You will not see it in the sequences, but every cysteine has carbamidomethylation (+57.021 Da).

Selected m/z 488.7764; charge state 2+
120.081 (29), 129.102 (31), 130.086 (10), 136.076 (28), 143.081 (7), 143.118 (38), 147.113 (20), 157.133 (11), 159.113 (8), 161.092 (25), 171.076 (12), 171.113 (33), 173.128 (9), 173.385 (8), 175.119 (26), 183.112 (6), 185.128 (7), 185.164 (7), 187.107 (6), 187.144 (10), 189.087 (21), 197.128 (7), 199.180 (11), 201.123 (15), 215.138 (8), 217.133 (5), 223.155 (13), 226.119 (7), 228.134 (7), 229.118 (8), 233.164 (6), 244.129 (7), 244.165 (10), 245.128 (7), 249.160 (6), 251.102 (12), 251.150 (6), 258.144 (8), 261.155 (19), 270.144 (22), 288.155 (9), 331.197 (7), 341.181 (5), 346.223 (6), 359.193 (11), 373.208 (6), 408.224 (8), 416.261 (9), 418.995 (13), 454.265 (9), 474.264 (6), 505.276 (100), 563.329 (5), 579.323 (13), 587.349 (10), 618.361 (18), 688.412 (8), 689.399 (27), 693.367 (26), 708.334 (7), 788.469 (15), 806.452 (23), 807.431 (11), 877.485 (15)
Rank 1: TSVAIPFNK - 99%
Molecular formula: C45H73N11O13
Calculated monoisotopic mass: 975.5389 Da
Error: -0.7 ppm
Backbone bonds with an ion: 7 of 8
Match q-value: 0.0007
Observed mass: 975.538 Da
Peptide ends: one end was not made by the enzyme
Residues whose order the peaks leave open: T1-S2
Marked peaks: 120.081 -> immonium F, 129.102 -> y1-H2O, 130.086 -> y1-NH3, 143.118 -> internal VA-CO, 147.113 -> y1, 157.133 -> internal AI-CO, 159.113 -> internal SV-CO, 161.092 -> a2, 171.076 -> b2-H2O, 171.113 -> internal VA, 185.128 -> internal AI, 187.107 -> internal SV, 189.087 -> b2, 217.133 -> internal PF-CO, 244.129 -> y2-NH3, 245.128 -> internal PF, 258.144 -> internal SVA, 261.155 -> y2, 270.144 -> b3-H2O, 288.155 -> b3, 331.197 -> a4, 341.181 -> b4-H2O, 359.193 -> b4, 408.224 -> y3, 454.265 -> b5-H2O, 505.276 -> y4, 618.361 -> y5, 689.399 -> y6, 788.469 -> y7

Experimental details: Fecal microbes isolated by differential centrifugation; triflic acid protein extraction, reduction, alkylation, trypsin digestion (or FP-probe streptavidin enrichment); C18 desalting; 4 h nano C18 gradient; Orbitrap Fusion DDA, MS1 120K, MS2 30K. Recorded for this sample: organism: human gut microbiota; material: fecal microbes (stool). Cleaved with trypsin. The peptide ions were fragmented by HCD; the mass spectrometer was Orbitrap Fusion.